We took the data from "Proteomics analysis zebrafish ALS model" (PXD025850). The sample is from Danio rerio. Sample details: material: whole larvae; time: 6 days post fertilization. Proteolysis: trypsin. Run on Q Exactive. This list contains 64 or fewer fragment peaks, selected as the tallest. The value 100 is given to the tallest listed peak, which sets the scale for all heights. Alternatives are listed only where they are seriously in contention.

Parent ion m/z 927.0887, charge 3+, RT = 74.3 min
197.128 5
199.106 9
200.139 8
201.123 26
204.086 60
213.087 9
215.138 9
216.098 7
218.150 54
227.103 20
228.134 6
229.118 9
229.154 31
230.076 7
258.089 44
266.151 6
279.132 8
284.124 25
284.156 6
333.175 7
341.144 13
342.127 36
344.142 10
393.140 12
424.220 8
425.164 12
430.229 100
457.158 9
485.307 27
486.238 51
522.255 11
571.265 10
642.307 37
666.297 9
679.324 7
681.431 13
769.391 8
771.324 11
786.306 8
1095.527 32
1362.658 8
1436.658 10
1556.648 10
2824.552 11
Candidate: IDDPEDTKPEDWDKPENIPDPDAK (probable)
Modified residues: none
Molecular formula: C120H179N29O47
Calculated monoisotopic mass: 2778.2508 Da
Precursor mass error: -2.4 ppm
Share of listed intensity explained: 50%
From protein: Calreticulin (calr3a, Q6PE26)
Position in protein: 225-248
Order taken from the database: I1-D2, P4-T7, K8-D13, P15-I18, P19-D20, A23-K24
Marked peaks:
197.128 5 none
199.106 9 none
200.139 8 y2-H2O
201.123 26 a2
204.086 60 none
213.087 9 none
215.138 9 none
216.098 7 none
218.150 54 y2
227.103 20 none
228.134 6 none
229.118 9 b2
229.154 31 none
230.076 7 none
258.089 44 none
266.151 6 none
279.132 8 none
284.124 25 PDA internal
284.156 6 none
333.175 7 y3
341.144 13 PEN internal
342.127 36 DPE internal
344.142 10 b3
393.140 12 none
424.220 8 none
425.164 12 PDPD internal
430.229 100 y4
457.158 9 DDPE internal
485.307 27 none
486.238 51 none
522.255 11 none
571.265 10 none
642.307 37 y6
666.297 9 none
679.324 7 none
681.431 13 none
769.391 8 none
771.324 11 PEDWDK internal
786.306 8 b7
1095.527 32 y10
1362.658 8 none
1436.658 10 none
1556.648 10 b13
2824.552 11 none